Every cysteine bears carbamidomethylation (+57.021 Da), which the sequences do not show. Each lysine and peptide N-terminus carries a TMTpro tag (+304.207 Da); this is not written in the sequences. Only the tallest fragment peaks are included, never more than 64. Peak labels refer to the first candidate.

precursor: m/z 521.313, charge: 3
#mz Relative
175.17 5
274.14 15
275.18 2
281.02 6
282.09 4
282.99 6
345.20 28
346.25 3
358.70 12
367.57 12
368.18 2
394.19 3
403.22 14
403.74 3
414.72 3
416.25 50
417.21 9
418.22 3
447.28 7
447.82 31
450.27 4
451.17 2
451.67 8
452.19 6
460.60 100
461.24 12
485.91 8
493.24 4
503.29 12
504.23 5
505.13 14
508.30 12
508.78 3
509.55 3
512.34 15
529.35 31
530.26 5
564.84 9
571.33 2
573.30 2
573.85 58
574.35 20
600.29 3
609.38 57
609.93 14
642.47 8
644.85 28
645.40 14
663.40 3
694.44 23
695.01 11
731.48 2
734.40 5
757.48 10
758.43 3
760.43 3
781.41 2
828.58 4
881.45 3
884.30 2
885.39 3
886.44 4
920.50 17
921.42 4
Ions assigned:
ion	m/z
y1	175.17
y2	274.14
y3	345.20
b6^2+	403.22
y8^2+	414.72
y4	416.25
y4 isotope	417.21
y9^2+	450.27
b7^2+	460.60
b8-H2O^2+	508.30
y5-NH3	512.34
y5	529.35
y5 isotope	530.26
b9^2+	573.85
b10^2+	609.38
y6	642.47
b11^2+	644.85
b4	663.40
b12^2+	694.44
b5	734.40
y7	757.48
y7 isotope	758.43
y8	828.58
b7	920.50
b7 isotope	921.42
Proposed peptides:
#1 LSGTAADLLAAVR 0.99
Modified residues: only the fixed ones
Matched intensity: 66%
Cleavages seen: 9 of 12
Source protein: RecD-like DNA helicase YrrC (KY5_1504, A0A291Q4J5)
Position in protein: 91-103
Precursor neutral mass: 1560.917 Da
Residues the ladder does not order: L1-T4

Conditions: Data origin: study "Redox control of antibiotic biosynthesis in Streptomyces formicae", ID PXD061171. Sampled organism(s): Streptomyces formicae. Experimental condition: material: whole-cell biomass; medium: SFM agar; time: 5 days growth. The protein sample was treated with trypsin for digestion. Precursors were fragmented using CID; instrument: Orbitrap Eclipse. MS2 resolution: low (0.5 m/z tolerance).